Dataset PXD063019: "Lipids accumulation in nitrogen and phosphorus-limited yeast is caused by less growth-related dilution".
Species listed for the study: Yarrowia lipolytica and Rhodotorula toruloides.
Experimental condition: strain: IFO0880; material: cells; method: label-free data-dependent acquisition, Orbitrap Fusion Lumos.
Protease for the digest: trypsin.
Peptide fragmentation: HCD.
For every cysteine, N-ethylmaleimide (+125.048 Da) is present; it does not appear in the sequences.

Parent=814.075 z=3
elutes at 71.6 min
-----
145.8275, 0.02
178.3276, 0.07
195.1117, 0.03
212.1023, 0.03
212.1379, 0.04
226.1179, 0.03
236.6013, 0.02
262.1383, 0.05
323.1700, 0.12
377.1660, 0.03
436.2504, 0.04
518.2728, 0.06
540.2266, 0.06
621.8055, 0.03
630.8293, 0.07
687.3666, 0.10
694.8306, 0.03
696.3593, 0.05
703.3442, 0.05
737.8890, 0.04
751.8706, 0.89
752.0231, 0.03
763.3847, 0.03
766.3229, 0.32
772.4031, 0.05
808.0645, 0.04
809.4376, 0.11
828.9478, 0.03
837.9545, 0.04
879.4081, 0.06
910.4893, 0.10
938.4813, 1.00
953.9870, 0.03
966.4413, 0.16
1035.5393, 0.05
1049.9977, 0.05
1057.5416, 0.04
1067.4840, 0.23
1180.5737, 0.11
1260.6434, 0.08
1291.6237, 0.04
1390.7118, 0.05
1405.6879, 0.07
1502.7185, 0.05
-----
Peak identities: [(262.14, "y2 +DK"), (377.17, "y3 +D"), (540.23, "y4 +Y"), (766.32, "y6 +PE"), (879.41, "y7 +L"), (966.44, "y8 +S"), (1067.48, "y9 +T"), (1180.57, "y10 +L"), (1405.69, "y12 +PQ"), (703.34, "y12++"), (1502.72, "y13 +P"), (751.87, "y13++"), (696.36, "b6"), (809.44, "b7 +L"), (938.48, "b8 +E"), (1035.54, "b9 +P"), (518.27, "b9++"), (1260.64, "b11 +PQ"), (630.83, "b11++"), (687.37, "b12++ +L"), (737.89, "b13++ +T"), (837.95, "b15++ +SL"), (1291.62, "y11-NH3"), (694.83, "y12-NH3++"), (772.40, "b14-H2O++"), (828.95, "b15-H2O++"), (910.49, "a8"), (808.06, "precursor-H2O+++"), (195.11, "internal-PP"), (226.12, "internal-PQ"), (323.17, "internal-PPQ")]
Sequences that fit:
- RPWQGALEPPQLTSLPEYDDK (confident)
Mods: none; Formula: C110H166N28O35; Backbone bonds with an ion: 12 of 20; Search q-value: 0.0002; Source protein: Galactose-1-phosphate uridylyltransferase (AAT19DRAFT_11332, A0A2S9ZXY1); Protein positions: 47-67; Protein's organism: Rhodotorula toruloides; Observed mass: 2439.203 Da; Stretches of unproven order: R1-A6, P10-Q11, P16-E17, D20-K21